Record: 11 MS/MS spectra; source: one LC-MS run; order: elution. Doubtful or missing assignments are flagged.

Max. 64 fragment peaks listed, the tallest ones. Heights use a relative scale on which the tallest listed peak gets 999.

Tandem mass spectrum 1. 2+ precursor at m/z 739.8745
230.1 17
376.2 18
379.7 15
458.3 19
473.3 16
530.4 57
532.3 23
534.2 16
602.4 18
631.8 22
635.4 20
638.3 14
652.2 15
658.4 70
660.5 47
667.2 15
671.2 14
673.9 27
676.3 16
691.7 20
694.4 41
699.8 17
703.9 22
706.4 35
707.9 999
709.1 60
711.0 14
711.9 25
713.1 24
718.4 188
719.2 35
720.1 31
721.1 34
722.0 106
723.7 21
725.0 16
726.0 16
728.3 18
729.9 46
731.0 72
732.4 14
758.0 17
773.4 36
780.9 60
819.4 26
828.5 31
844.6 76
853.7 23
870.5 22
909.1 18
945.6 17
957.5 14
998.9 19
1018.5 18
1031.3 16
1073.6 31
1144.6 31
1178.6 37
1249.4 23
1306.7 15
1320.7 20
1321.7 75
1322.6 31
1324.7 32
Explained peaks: b3 (532.3); b4 (660.5); y7 (706.4); precursor-H2O++ (731.0); b5 (773.4); y8 (819.4); b6 (844.6); b9 (1073.6); b10 (1144.6); y11 (1178.6)
Interpretation: [+229.1629]-AC[+57.0215]AQLATGAAC[+57.0215]R
Match confidence: 0.90

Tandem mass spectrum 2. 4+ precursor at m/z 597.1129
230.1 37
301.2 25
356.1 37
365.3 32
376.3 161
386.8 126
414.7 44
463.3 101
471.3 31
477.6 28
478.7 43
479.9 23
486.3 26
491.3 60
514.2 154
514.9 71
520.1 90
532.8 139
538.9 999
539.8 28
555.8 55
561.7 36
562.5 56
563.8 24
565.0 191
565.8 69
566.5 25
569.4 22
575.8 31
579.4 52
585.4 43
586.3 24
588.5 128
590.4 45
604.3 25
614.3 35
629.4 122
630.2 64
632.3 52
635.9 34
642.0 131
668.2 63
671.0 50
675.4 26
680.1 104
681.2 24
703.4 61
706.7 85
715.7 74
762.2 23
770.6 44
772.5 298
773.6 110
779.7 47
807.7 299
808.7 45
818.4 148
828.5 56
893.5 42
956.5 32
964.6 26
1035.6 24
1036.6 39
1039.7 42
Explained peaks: y1 (376.3); y5++ (386.8); y2 (463.3); b8++ or y10-H2O+++ (514.2); y10+++ (520.1); b11+++ (538.9); y3 (562.5); b9++ (565.0); b4 (632.3); y8++ (680.1); y9-H2O++ (706.7); y9++ (715.7); y5 (772.5); y5 isotope (773.6); y10++ (779.7); b11++ (807.7); b6 (828.5); b7 (956.5)
Interpretation: [+229.1629]-N[+0.9840]SLSPVQATQK[+229.1629]PLVSK[+229.1629]
Match confidence: 0.95

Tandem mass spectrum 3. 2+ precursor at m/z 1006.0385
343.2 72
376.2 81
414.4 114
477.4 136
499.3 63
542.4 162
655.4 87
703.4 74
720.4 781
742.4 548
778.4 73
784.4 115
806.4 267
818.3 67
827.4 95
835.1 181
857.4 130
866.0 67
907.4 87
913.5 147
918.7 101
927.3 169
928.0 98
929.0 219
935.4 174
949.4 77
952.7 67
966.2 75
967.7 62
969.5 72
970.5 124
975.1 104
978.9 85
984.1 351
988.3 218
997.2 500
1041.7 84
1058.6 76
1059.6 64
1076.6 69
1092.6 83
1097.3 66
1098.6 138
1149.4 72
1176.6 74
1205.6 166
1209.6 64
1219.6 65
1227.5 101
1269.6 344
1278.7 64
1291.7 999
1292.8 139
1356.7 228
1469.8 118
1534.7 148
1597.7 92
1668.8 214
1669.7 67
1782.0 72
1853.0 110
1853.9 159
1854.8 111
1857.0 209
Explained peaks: b1 (343.2); y1 (376.2); b2 (414.4); y2 (477.4); b3 (542.4); b4 (655.4); y4-NH3 (703.4); y4 (720.4); b5 (784.4); y12++ (835.1); y5 (857.4); b6 (913.5); y6 (970.5); precursor-H2O++ (997.2); b7 (1041.7); y7 (1098.6); y8-H2O (1209.6); y8 (1227.5); b9 (1291.7); b9 isotope (1292.8); y9 (1356.7); y10 (1469.8); b11 (1534.7); y11 (1597.7); y12 (1668.8); y12 isotope (1669.7)
Interpretation: [+229.1629]-IAQLEEQLDNETK[+229.1629] with a sodium ion in place of a proton (+21.982 Da); the site is not settled
Match confidence: 0.90

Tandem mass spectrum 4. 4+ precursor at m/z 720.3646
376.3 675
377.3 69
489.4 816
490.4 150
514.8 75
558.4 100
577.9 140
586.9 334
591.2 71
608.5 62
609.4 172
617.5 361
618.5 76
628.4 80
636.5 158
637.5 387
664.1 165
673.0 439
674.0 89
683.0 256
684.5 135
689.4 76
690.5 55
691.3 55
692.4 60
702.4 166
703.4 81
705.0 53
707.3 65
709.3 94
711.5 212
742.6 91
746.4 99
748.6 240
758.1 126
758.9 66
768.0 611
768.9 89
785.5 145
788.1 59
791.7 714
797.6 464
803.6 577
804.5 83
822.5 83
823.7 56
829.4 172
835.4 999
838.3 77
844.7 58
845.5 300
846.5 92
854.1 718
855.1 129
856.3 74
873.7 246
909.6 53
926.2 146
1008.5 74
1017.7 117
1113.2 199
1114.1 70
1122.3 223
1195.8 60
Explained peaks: y1 (376.3); y1 isotope (377.3); y2 (489.4); y2 isotope (490.4); y6++ (514.8); y7++ or b3-H2O (558.4); y8++ (586.9); b10++ (617.5); y3 (636.5); y9++ (637.5); y10++ (673.0); b11++ (683.0); b4 (689.4); b12-H2O++ (709.3); b5 (746.4); y12++ (758.1); b13++ (768.0); b14++ (803.6); y5 (838.3); b6 (845.5); b6 isotope (846.5); b15++ (854.1); b16-H2O++ (873.7); y15++ (909.6); b17++ (926.2); y17-H2O++ (1008.5); y17++ (1017.7); b20-H2O++ (1113.2); b20++ (1122.3); b21++ (1195.8)
Interpretation: [+229.1629]-VSC[+57.0215]LGVTDDGMAVATGSW[+3.9949]DSFLK[+229.1629]
Match confidence: 0.90

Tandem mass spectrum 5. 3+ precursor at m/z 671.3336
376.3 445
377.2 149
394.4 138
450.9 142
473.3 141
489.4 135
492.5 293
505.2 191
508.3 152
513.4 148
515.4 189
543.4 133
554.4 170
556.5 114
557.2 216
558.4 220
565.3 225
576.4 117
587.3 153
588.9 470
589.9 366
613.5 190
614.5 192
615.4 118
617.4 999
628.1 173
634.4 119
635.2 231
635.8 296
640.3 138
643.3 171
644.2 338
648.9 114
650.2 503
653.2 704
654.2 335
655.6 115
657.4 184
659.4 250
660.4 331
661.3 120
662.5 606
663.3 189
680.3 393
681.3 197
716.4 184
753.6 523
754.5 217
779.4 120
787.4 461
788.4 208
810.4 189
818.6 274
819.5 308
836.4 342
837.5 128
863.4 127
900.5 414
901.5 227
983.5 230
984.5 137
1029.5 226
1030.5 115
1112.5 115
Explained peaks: y8++ (492.5); b7++ (515.4); y9++ (557.2); y4 (565.3); b3 (587.3); b8++ (588.9); y10++ (613.5); b9++ (617.4); y11++ (648.9); y5 (680.3); y5 isotope (681.3); b4 (716.4); y6 (779.4); b5 (787.4); b5 isotope (788.4); b12++ (819.5); y7 (836.4); y7 isotope (837.5); b13++ (863.4); b6 (900.5); b6 isotope (901.5); y8 (983.5); y8 isotope (984.5); b7 (1029.5); b7 isotope (1030.5); y9 (1112.5)
Interpretation: [+229.1629]-DLEEALEM[+15.9949]GVDW[+3.9949]SLR
Match confidence: 0.85

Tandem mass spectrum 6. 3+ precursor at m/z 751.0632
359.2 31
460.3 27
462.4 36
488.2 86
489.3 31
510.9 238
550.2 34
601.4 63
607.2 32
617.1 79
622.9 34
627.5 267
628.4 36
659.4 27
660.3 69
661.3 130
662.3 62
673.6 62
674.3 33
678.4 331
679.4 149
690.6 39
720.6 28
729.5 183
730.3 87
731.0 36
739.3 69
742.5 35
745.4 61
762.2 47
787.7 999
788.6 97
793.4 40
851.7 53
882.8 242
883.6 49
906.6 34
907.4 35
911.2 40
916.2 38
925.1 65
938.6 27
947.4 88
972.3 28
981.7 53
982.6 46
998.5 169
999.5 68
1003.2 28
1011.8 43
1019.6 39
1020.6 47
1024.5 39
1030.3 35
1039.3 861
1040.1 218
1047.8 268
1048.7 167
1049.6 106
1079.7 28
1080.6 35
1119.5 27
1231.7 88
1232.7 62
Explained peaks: b1 (359.2); a2 (460.3); b2 (488.2); b2 isotope (489.3); y4 (550.2); b3 (601.4); y5-NH3 (661.3); y5-NH3 isotope (662.3); y5 (678.4); y5 isotope (679.4); b4 (729.5); b12++ (787.7); y6 (793.4); y15++ (882.8); y7 (906.6); b14++ (925.1); y16++ (947.4); b15++ (981.7); y8 (1019.6); b7 (1020.6); b16++ (1039.3); y10 (1231.7)
Interpretation: [+229.1629]-EEIQPGDIVIIDQFIDR with a sodium ion in place of a proton (+21.982 Da) (unlocalised)
Match confidence: 0.90

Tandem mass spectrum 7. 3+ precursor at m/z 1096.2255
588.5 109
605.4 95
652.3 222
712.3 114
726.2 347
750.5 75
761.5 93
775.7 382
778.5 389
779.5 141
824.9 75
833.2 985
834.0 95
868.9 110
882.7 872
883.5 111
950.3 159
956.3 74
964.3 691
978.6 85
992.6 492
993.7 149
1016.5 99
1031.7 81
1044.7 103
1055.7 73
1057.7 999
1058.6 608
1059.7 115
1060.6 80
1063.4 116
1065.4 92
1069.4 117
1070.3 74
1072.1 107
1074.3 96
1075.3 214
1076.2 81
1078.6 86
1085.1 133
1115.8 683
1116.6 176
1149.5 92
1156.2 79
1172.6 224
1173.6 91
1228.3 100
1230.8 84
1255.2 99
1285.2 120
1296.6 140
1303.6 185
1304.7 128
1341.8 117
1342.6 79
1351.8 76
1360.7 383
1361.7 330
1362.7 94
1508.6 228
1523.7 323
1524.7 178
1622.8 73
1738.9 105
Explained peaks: b8++ (588.5); y5 (605.4); b9++ or y11++ (652.3); b10++ (726.2); a5 (750.5); b5-NH3 (761.5); b11++ (775.7); b5 (778.5); b5 isotope (779.5); b12++ (833.2); b13++ (882.7); b14++ (964.3); y17++ or b15++ (992.6); y9 (1057.7); y9 isotope (1058.6); b17++ (1115.8); y19++ (1149.5); y10 (1172.6); y10 isotope (1173.6); y21++ (1255.2); b20++ (1285.2); y11 (1303.6); y11 isotope (1304.7); b21++ (1341.8); y12 (1360.7); y12 isotope (1361.7); b24++ (1508.6); y13 (1523.7); y13 isotope (1524.7); y14 (1622.8)
Interpretation: [+229.1629]-QLGLHPNWQFVDVYGMDPELLSM[+15.9949]VPR
Match confidence: 0.95

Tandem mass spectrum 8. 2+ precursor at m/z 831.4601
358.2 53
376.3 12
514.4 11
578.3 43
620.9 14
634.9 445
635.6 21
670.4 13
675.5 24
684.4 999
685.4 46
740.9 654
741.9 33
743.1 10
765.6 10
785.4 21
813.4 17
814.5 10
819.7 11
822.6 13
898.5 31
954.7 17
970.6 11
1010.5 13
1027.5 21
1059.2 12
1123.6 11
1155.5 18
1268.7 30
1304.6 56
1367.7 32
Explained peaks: b1 (358.2); b5 (785.4); b6 (898.5); b7-NH3 (1010.5); b7 (1027.5); b8 (1155.5); b9 (1268.7); y11 (1304.6); b10 (1367.7)
Interpretation: [+229.1629]-QPGC[+57.0215]LLEQLVLY
Match confidence: 0.90

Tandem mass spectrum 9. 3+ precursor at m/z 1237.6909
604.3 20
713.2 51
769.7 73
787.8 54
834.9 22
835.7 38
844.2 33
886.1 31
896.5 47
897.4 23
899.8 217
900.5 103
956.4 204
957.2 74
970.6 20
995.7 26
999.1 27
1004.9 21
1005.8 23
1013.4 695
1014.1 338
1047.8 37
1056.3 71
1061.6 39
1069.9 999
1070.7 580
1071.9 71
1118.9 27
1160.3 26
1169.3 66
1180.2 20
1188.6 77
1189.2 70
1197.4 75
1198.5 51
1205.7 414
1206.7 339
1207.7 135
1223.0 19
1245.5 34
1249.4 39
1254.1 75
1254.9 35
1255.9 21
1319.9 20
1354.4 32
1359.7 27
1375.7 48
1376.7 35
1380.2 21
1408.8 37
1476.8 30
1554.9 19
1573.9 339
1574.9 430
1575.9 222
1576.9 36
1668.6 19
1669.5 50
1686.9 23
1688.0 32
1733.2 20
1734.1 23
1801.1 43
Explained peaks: y12++ (899.8); y13++ (956.4); y15++ (1069.9); b10 (1359.7); b13 (1686.9)
Interpretation: [+229.1629]-DEAVLNMIEDLVDLLLVIHDVSDEGK[+229.1629]K[+229.1629] as its M+1 isotope
Match confidence: 0.40

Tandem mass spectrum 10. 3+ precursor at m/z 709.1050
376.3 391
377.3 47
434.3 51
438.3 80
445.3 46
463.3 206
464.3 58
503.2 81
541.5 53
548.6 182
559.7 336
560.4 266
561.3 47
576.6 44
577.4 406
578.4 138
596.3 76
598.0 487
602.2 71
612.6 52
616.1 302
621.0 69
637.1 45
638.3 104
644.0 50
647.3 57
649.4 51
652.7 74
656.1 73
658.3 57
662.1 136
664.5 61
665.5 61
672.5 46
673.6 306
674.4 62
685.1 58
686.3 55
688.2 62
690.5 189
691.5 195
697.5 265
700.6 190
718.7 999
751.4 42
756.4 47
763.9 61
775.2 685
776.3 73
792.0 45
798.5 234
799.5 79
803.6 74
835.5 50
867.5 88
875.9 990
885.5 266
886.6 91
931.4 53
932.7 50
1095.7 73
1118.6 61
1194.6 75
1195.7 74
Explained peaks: y1 (376.3); y1 isotope (377.3); y2-H2O (445.3); y2 (463.3); y2 isotope (464.3); b9++ (548.6); y3-NH3 (560.4); y3-NH3 isotope (561.3); y3 (577.4); y3 isotope (578.4); b10++ (598.0); y9++ (621.0); b11++ (662.1); y10++ (664.5); y4-H2O (672.5); y4 (690.5); b12++ (718.7); b13++ (775.2); b6 (798.5); b6 isotope (799.5); y5 (803.6); b7-H2O (867.5); b15++ (875.9); b7 (885.5); b7 isotope (886.6); b9 (1095.7)
Interpretation: [+229.1629]-VDAGLISPLVQLLNSK[+229.1629]
Match confidence: 0.99

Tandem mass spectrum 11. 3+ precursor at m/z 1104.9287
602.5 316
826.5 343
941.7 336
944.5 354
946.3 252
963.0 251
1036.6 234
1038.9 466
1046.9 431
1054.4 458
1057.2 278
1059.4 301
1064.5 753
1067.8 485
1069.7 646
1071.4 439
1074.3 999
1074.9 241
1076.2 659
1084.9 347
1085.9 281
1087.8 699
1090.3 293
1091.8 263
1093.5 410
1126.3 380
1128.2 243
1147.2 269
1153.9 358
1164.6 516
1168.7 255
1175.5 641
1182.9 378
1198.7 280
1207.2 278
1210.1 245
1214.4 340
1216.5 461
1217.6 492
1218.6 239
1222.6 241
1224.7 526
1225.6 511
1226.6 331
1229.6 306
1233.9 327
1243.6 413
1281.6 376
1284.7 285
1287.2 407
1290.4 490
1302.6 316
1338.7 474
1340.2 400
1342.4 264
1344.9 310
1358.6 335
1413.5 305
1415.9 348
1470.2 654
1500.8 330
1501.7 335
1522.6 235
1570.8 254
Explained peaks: no assignments
Interpretation: not identified

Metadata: Species: Homo sapiens. Protease for the digest: trypsin. Measured on Orbitrap Fusion Lumos (CID). Expect fragment mass errors of up to 0.5 m/z.